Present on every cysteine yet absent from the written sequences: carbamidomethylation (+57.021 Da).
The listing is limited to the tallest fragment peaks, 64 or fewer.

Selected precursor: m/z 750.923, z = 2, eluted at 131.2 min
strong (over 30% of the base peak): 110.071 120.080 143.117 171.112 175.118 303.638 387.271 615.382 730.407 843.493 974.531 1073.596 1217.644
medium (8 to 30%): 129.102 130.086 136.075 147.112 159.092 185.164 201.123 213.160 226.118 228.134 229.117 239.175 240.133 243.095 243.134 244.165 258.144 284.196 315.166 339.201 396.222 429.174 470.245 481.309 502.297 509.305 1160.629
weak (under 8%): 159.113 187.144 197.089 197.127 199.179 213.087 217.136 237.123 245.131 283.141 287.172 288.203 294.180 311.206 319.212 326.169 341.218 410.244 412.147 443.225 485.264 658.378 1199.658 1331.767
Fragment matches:
175.118: y1
288.203: y2
387.271: y3
502.297: y4
615.382: y5
730.407: y6
843.493: y7
974.531: y8
1073.596: y9
1160.629: y10
1217.644: y11
171.112: b2
284.196: b3
341.218: b4
485.264: y4-NH3
410.244: b5-H2O
509.305: b6-H2O
143.117: a2
185.164: internal-VL-CO
201.123: internal-LD-CO
213.160: internal-VL
217.136: internal-ML-CO
229.117: internal-LD
240.133: internal-LGS-H2O
245.131: internal-ML
258.144: internal-LGS
Sequences that fit:
1. GLLGSVMLDLDVLR (near certain)
Mods: none
Elemental formula: C66H117N17O20S
Share of listed intensity explained: 61%
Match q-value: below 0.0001
Order taken from the database: G1-L2

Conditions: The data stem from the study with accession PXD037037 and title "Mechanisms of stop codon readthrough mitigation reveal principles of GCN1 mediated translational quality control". Species listed for the study: Caenorhabditis elegans and Homo sapiens. Proteolysis was carried out with trypsin. Data were collected with HCD fragmentation on Q Exactive HF.